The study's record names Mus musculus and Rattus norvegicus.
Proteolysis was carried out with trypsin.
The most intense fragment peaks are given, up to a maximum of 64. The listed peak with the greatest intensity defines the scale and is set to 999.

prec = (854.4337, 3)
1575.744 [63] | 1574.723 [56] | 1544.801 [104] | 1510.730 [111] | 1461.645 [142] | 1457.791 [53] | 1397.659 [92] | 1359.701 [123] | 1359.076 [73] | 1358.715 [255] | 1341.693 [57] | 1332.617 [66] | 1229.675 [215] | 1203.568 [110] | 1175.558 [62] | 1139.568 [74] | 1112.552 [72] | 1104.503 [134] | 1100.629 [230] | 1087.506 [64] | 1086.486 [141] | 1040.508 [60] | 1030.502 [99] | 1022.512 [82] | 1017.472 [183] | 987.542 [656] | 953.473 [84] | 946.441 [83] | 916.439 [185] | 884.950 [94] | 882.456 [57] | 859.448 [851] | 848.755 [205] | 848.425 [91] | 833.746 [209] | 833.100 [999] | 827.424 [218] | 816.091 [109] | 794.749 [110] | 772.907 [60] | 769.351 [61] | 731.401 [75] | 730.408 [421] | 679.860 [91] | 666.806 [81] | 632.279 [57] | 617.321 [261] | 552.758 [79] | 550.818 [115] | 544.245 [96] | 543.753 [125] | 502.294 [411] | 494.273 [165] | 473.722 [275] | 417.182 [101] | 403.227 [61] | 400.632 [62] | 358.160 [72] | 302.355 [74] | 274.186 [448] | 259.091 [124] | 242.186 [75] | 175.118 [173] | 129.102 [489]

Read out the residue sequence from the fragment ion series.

Precursor neutral mass is 2560.279 Da (m/z 854.4337, charge state 3+).

y ladder, read from the C-terminal end, beginning with water plus a proton (19.018):
y1 175.118: +156.100 = R
y2 274.186: +99.068 = V
y3 403.227: +129.041 = E
y4 502.294: +99.067 = V
y5 617.321: +115.027 = D
y6 730.408: +113.087 = L/I
y7 859.448: +129.040 = E
y8 987.542: +128.094 = K
y9 1100.629: +113.087 = L/I
y10 1229.675: +129.046 = E
y11 1358.715: +129.040 = E
y12 1457.791: +99.076 = V
Interval from the last y ion to the full peptide (MH+): 1103.50 = an unread stretch

In the b series, reading runs from the N-terminus and begins at a proton (1.007):
b? 632.279: +631.272 = an unread stretch
b? 946.441: +314.162 = a gap (could be K + W, in either order)
b? 1017.472: +71.031 = A
b? 1104.503: +87.031 = S
b? 1203.568: +99.065 = V
b? 1332.617: +129.049 = E
b? 1461.645: +129.028 = E
b? 1574.723: +113.078 = L/I

Reading, N- to C-terminus: {631.272}{314.162}ASVEELKELDVEVR (unresolved stretches are given as masses). I and L are not distinguished.

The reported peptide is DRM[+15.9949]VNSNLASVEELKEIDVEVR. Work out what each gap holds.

631.272 = DRM[+15.9949]VN (calculated 631.275)
314.162 = SNL (calculated 314.159)
The peptide's calculated mass is 2560.280 Da.

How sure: confident, 99%
Peaks accounted for:
* 175.118 = y1
* 242.186 = internal LK
* 259.091 = internal EE
* 274.186 = y2
* 358.160 = internal VEE
* 403.227 = y3
* 417.182 = b7²⁺
* 473.722 = b8²⁺
* 494.273 = y8²⁺
* 502.294 = y4
* 543.753 = b10-H2O²⁺
* 544.245 = b10-NH3²⁺
* 550.818 = y9²⁺
* 552.758 = b10²⁺
* 617.321 = y5
* 632.279 = b5
* 666.806 = b12²⁺
* 679.860 = y11²⁺
* 730.408 = y6
* 731.401 = y6 13C
* 769.351 = b7-CH4SO
* 772.907 = y13²⁺
* 816.091 = y21³⁺
* 833.100 = parent-CH4SO³⁺
* 848.425 = parent-H2O³⁺
* 848.755 = parent-NH3³⁺
* 859.448 = y7
* 916.439 = b16²⁺
* 946.441 = b8
* 953.473 = b9-CH4SO
* 987.542 = y8
* 1017.472 = b9
* 1022.512 = y18²⁺
* 1030.502 = b18²⁺
* 1040.508 = b10-CH4SO
* 1086.486 = b10-H2O
* 1087.506 = b10-H2O 13C
* 1100.629 = y9
* 1104.503 = b10
* 1139.568 = b11-CH4SO
* 1203.568 = b11
* 1229.675 = y10
* 1332.617 = b12
* 1341.693 = y11-NH3
* 1358.715 = y11
* 1359.701 = y11 13C
* 1397.659 = b13-CH4SO
* 1457.791 = y12
* 1461.645 = b13
* 1510.730 = b14-CH4SO
* 1544.801 = y13
* 1574.723 = b14
* 1575.744 = b14 13C